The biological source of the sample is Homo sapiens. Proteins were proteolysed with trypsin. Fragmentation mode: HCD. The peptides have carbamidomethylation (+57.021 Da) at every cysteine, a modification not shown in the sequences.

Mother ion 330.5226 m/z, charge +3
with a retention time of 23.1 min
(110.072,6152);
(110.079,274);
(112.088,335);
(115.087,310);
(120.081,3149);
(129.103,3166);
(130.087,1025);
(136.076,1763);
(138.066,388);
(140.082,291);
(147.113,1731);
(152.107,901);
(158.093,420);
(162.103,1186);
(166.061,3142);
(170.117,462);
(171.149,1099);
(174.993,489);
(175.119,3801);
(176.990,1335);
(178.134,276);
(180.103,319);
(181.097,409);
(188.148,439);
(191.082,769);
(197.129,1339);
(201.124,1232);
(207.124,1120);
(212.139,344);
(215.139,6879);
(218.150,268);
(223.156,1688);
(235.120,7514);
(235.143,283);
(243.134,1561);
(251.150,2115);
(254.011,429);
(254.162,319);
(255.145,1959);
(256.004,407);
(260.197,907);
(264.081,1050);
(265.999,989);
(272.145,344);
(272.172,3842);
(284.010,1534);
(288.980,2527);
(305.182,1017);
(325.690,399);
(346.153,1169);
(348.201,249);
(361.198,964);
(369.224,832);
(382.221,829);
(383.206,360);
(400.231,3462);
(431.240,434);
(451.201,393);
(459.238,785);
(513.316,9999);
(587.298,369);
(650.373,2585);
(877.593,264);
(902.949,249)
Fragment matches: 175.12 [y1+]; 272.17 [y2+]; 400.23 [y3+]; 513.32 [y4+]; 650.37 [y5+]; 325.69 [y5++]; 243.13 [b2+]; 158.09 [y1-NH3+]; 254.16 [y2-H2O+]; 255.15 [y2-NH3+]; 382.22 [y3-H2O+]; 383.21 [y3-NH3+]; 459.24 [b4-H2O+]; 215.14 [a2+]; 207.12 [int. PH-CO]; 223.16 [int. HL-CO]; 235.12 [int. PH]; 251.15 [int. HL]; 348.20 [int. PHL]; 110.07 [immonium H]; 112.09 [immonium R-NH3]
Call: LEPHLQPR
Probability: 99%
Modified residues: none
Elemental formula: C44H72N14O12
Species: Homo sapiens
Observed mass: 988.546 Da
Residues whose order the peaks leave open: L1-E2